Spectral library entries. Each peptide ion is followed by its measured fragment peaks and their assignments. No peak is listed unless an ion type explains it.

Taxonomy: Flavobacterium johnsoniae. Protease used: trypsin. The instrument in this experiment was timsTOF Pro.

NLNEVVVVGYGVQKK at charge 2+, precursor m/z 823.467
[275.206,26] y2
[339.165,53] int(LNE-H2O)
[343.162,77] int(NEV)
[357.176,49] int(LNE)
[385.255,24] y3-H2O
[386.244,54] y3-NH3
[453.208,31] b4-H2O
[471.222,199] b4
[502.338,52] y4
[553.261,104] b5-NH3
[559.360,113] y5
[570.289,707] b5
[641.361,61] a6
[652.340,37] b6-NH3
[669.363,92] b6
[751.408,65] b7-NH3
[762.427,45] y7-NH3
[779.445,257] y7
[867.483,43] b8
[878.519,413] y8
[977.578,91] y9
[1076.643,71] y10
[1175.731,39] y11
[1286.729,31] y12-H2O
[1418.800,241] y13
[1645.931,999] p
Match probability: 95%

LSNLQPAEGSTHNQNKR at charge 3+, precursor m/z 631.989
[286.186,12] y2-NH3
[297.154,16] b3-H2O
[298.138,16] b3-NH3
[315.166,51] b3
[356.192,14] int(NLQ)
[400.255,13] a4
[417.260,32] y3
[428.250,61] b4
[485.248,16] int(NQNK)
[539.283,24] b5-NH3
[545.317,23] y4
[556.307,71] b5
[621.302,32] y11^2+
[625.983,20] p-H2O^3+
[642.331,40] y5-NH3
[661.317,14] y12-NH3^2+
[796.418,43] y6
[838.904,17] y15-NH3^2+
[847.428,49] y15^2+
[847.926,66] y15^2+ isotope
[984.494,47] y8
[1041.534,61] y9
[1338.650,999] y12
[1448.698,132] y13-H2O
[1466.705,91] y13
[1579.782,51] y14
[1780.874,48] y16
Match probability: 99%

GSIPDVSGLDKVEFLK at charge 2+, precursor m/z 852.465
[240.131,10] b3-H2O
[312.155,11] int(PDV)
[407.270,11] y3
[536.309,67] y4
[541.298,18] a6
[551.283,72] b6-H2O
[569.298,28] b6
[763.465,24] y6
[843.960,19] p-NH3^2+
[878.486,12] y7
[1048.599,67] y9
[1135.637,109] y10
[1234.711,51] y11
[1428.765,29] y13-H2O
[1446.787,871] y13
[1703.921,999] p
Match probability: 99%